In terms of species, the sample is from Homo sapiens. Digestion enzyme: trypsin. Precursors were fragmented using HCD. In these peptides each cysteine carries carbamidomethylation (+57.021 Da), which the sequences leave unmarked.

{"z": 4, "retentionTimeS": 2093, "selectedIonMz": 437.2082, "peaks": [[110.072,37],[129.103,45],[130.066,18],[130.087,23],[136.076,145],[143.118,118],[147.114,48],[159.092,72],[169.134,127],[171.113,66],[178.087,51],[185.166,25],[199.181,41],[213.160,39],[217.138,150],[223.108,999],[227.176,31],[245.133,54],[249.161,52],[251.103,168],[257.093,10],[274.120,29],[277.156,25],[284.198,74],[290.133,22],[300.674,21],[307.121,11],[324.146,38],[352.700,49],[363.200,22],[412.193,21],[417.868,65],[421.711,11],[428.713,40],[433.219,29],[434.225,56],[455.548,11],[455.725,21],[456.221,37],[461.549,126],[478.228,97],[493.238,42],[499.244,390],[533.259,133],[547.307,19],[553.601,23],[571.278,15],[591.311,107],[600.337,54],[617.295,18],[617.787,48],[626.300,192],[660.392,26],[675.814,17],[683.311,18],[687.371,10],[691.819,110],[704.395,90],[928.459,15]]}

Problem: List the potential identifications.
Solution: SYLMWHQQTHTGEK
Reliability: 99%

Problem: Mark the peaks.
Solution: [(147.11, "y1 +K"), (434.23, "y4 +TGE"), (928.46, "y8"), (533.26, "y9++ +H"), (626.30, "y10++ +W"), (417.87, "y10+++"), (691.82, "y11++ +M"), (461.55, "y11+++"), (499.24, "y12+++ +L"), (553.60, "y13+++ +Y"), (251.10, "b2 +SY"), (129.10, "y1-H2O"), (130.09, "y1-NH3"), (455.73, "y8-H2O++"), (456.22, "y8-NH3++"), (617.30, "y10-H2O++"), (617.79, "y10-NH3++"), (683.31, "y11-NH3++"), (223.11, "a2"), (217.14, "int. LM-CO"), (245.13, "int. LM"), (249.16, "int. YL-CO"), (277.16, "int. YL"), (324.15, "int. WH"), (110.07, "immonium H"), (136.08, "immonium Y"), (159.09, "immonium W")]

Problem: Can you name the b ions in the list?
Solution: b2.